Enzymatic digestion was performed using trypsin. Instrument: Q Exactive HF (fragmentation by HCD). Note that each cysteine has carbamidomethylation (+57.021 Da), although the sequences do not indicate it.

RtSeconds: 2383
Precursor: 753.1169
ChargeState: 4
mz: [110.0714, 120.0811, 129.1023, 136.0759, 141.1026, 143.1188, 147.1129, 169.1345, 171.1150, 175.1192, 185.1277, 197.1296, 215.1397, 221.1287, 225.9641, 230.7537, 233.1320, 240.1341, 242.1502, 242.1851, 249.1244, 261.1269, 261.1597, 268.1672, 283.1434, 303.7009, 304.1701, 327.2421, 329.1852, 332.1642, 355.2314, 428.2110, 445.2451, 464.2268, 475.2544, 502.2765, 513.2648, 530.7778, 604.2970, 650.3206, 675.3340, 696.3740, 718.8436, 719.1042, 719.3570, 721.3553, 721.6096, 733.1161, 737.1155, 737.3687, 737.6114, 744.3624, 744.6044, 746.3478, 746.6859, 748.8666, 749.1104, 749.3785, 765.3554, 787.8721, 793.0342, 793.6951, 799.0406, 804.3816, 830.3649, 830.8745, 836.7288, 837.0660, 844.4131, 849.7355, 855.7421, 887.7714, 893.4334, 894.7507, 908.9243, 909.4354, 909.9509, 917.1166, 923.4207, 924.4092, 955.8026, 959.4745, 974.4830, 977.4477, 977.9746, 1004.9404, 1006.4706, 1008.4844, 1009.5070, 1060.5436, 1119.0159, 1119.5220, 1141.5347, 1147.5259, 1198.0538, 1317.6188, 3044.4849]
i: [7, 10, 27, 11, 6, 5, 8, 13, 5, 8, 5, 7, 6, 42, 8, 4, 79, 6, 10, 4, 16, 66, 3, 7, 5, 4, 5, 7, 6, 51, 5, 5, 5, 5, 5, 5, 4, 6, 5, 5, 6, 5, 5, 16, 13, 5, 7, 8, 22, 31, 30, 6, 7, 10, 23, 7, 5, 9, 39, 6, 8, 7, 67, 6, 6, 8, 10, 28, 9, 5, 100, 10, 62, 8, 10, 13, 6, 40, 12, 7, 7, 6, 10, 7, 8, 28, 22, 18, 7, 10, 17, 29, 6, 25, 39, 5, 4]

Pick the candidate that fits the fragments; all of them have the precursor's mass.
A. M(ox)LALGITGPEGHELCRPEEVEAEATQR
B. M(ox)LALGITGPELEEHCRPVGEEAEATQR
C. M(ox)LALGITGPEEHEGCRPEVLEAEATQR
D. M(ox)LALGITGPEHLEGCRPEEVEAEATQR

Answer A: M(ox)LALGITGPEGHELCRPEEVEAEATQR.

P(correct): 99%
Assignments: 110.0714 = imm H | 175.1192 = y1 | 185.1277 = internal-LA | 197.1296 = b2-64 | 215.1397 = internal-IT | 233.1320 = a2 | 242.1502 = internal-ALG | 261.1269 = b2 | 268.1672 = b3-64 | 304.1701 = a3 | 332.1642 = b3 | 355.2314 = internal-LALG | 445.2451 = b4 | 475.2544 = y4 | 502.2765 = b5 | 604.2970 = y5 | 675.3340 = y6 | 737.1155 = precursor-64^4 | 737.3687 = precursor-64^4 M+1 | 746.3478 = y19^3 | 746.6859 = y19^3 M+1 | 748.8666 = precursor-17^4 | 765.3554 = y20^3 | 787.8721 = y13^2 | 799.0406 = y21^3 | 804.3816 = y7 | 836.7288 = y22^3 | 837.0660 = y22^3 M+1 | 844.4131 = y14^2 | 855.7421 = y23^3 | 893.4334 = y24^3 | 908.9243 = y15^2 | 917.1166 = y25^3 | 977.4477 = y16^2 | 1119.0159 = y19^2 | 1119.5220 = y19^2 M+1 | 1147.5259 = y20^2 | 1198.0538 = y21^2